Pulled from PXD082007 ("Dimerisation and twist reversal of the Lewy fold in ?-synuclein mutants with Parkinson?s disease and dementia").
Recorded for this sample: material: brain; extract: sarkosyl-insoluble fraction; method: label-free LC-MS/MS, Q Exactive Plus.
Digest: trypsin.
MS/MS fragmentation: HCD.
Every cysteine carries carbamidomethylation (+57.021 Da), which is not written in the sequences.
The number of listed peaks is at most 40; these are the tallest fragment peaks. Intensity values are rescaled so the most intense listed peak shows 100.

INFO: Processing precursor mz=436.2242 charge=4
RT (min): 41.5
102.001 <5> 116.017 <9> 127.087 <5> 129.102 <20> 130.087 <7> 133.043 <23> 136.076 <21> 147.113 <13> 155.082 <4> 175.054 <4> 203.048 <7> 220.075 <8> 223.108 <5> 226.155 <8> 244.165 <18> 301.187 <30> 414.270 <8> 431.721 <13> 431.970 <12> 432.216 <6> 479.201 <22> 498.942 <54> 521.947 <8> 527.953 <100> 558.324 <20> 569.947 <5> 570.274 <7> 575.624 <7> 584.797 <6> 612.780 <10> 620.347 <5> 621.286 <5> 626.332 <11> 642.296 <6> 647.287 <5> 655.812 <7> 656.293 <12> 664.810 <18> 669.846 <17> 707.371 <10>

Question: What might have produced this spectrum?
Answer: {"CSGQRGDRGPIGSIGPK": 0.99}

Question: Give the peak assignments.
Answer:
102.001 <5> [unassigned] 116.017 <9> [unassigned] 127.087 <5> [GP-CO internal] 129.102 <20> [y1-H2O+] 130.087 <7> [y1-NH3+] 133.043 <23> [a1+] 136.076 <21> [unassigned] 147.113 <13> [y1+] 155.082 <4> [GP internal] 175.054 <4> [unassigned] 203.048 <7> [unassigned] 220.075 <8> [a2+] 223.108 <5> [unassigned] 226.155 <8> [y2-H2O+] 244.165 <18> [y2+] 301.187 <30> [y3+] 414.270 <8> [y4+] 431.721 <13> [parent-H2O++++] 431.970 <12> [parent-NH3++++] 432.216 <6> [unassigned] 479.201 <22> [b9-NH3++] 498.942 <54> [y15+++] 521.947 <8> [unassigned] 527.953 <100> [y16+++] 558.324 <20> [y6+] 569.947 <5> [unassigned] 570.274 <7> [unassigned] 575.624 <7> [unassigned] 584.797 <6> [unassigned] 612.780 <10> [b12-NH3++] 620.347 <5> [unassigned] 621.286 <5> [unassigned] 626.332 <11> [unassigned] 642.296 <6> [unassigned] 647.287 <5> [unassigned] 655.812 <7> [unassigned] 656.293 <12> [b13-NH3++] 664.810 <18> [b13++] 669.846 <17> [unassigned] 707.371 <10> [unassigned]

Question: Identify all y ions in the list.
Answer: y1, y2, y3, y4, y6, y15 and y16.

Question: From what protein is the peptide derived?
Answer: Collagen alpha-3(VI) chain (COL6A3, P12111), residues 2036 to 2052.